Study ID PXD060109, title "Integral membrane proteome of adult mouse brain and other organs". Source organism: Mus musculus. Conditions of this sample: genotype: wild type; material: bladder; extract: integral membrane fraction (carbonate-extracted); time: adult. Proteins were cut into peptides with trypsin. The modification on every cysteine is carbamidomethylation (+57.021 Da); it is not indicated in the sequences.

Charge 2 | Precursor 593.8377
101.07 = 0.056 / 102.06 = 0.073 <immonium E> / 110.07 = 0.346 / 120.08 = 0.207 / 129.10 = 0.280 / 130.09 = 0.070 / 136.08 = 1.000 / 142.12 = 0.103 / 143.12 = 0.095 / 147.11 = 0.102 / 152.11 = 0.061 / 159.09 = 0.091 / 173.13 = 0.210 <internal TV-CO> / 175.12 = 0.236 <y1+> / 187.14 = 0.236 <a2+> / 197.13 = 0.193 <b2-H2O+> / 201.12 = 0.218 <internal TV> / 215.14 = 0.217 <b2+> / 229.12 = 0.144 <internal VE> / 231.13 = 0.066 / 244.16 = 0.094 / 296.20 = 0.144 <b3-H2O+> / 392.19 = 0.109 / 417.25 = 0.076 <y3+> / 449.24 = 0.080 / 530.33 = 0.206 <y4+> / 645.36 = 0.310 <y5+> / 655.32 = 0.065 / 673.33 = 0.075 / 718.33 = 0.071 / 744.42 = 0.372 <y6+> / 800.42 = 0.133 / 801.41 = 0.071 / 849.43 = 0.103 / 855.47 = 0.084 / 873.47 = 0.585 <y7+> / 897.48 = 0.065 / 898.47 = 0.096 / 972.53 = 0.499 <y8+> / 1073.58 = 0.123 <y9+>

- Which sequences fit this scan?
  LTVEVDILER
Probability: 0.99

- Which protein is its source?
  Inter-alpha-trypsin inhibitor heavy chain H5 (Itih5, Q8BJD1), residues 185 to 194 (other genes whose proteins hold it: 1).